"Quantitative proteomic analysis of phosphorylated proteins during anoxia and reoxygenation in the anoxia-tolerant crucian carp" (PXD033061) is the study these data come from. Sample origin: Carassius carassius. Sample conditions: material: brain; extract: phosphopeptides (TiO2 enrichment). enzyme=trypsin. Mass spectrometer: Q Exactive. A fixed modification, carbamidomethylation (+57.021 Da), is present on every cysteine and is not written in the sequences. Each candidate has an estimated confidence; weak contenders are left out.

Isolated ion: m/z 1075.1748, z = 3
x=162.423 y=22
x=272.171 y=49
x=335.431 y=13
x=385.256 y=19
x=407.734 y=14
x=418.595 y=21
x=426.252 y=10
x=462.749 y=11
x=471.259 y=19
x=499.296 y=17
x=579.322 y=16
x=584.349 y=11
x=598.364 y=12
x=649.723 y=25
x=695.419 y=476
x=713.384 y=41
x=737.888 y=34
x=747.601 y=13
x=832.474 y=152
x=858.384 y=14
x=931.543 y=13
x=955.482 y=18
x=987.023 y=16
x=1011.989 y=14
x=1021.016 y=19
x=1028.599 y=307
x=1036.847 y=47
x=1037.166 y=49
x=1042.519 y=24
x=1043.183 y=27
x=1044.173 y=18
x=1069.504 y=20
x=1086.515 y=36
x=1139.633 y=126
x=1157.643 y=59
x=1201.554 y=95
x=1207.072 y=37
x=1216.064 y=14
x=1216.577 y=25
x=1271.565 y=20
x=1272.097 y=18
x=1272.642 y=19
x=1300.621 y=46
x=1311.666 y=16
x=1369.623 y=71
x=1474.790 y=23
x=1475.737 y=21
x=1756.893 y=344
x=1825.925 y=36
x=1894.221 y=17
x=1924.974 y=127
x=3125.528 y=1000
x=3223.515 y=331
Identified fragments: 272.171 -> y2+, 385.256 -> y3+, 499.296 -> y4+, 598.364 -> y5+, 695.419 -> y6+, 832.474 -> y7+, 931.543 -> y8+, 1028.599 -> y9+, 1157.643 -> y10+, 579.322 -> y10++, 1474.790 -> y13+, 737.888 -> y13++, 1756.893 -> y16+, 1011.989 -> y18++, 1069.504 -> y19++, 471.259 -> b4+, 584.349 -> b5+, 713.384 -> b6+, 955.482 -> b9+, 1086.515 -> b10+, 1201.554 -> b11+, 1300.621 -> b12+, 1139.633 -> y10-H2O+, 1825.925 -> y17-H3PO4+, 1924.974 -> y18-H3PO4+, 1207.072 -> y23-H3PO4++, 1369.623 -> b13-H3PO4+, 1216.064 -> b23-H3PO4++, 1042.519 -> precursor-H3PO4+++, 3223.515 -> precursor+, 1216.577 -> b23-H3PO4++ M+1
Likeliest peptide: KINDLEGGQMDVS(+79.97)PGQTTDEPVHPVNIPR, probability 0.99
Mods: phosphorylation on S13 | Monoisotopic mass: 3222.5017 Da | Share of listed intensity explained: 65% | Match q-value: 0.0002 | Neutral mass: 3222.503 Da | Order not shown by the fragments: K1-D4, G7-Q9, P14-Q16, T17-D19, P28-R29